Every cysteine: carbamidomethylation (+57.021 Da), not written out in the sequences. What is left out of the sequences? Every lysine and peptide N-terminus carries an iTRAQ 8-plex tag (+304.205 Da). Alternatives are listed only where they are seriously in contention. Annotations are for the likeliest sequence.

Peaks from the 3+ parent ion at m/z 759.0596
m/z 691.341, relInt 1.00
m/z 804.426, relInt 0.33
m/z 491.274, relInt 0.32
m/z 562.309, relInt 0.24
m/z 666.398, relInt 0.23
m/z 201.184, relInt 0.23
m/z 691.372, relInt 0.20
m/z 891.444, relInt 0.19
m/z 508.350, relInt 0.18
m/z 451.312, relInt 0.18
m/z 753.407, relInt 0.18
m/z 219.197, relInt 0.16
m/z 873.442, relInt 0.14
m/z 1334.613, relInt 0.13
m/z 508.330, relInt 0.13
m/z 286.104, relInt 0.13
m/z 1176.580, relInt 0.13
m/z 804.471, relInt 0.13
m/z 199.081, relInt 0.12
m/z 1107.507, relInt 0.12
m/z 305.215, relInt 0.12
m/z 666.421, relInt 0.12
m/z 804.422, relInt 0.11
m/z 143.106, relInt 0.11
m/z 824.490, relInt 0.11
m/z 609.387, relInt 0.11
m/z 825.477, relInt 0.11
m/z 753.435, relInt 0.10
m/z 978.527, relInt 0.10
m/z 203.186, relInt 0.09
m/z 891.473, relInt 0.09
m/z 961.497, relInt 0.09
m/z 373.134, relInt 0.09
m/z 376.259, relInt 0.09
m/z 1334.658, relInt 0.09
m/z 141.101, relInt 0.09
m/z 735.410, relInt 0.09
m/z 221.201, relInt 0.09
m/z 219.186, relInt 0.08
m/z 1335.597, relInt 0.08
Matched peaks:
451.31 y1
508.33 y2
609.39 y3
666.40 y4
753.44 y5
824.49 y6
491.27 b2
562.31 b3
691.34 b4
804.43 b5
891.47 b6
873.44 b6-H2O
1176.58 b9-H2O
1334.66 b11-H2O
1335.60 b11-NH3
753.41 p-NH3^3+
Best candidate: AN[+0.9840]AEISSESASVASGTGK (confidence 98%)
Molecular formula: C80[13C]14H159N25[15N]2O37
Theoretical neutral mass: 2274.1801 Da
Share of listed intensity explained: 54%
Cleavages seen: 11 of 17
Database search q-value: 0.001
Observed mass: 2274.157 Da
Residues whose order the peaks leave open: A1-N2, S7-V12

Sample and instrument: Sample organism: Arachis hypogaea. Sample conditions: run type: fraction series; material: shell; extract: high-pH reversed-phase peptide fraction; itraq channels: mixed treatment conditions. Digestion protease: trypsin. The peptides were measured on TripleTOF 5600.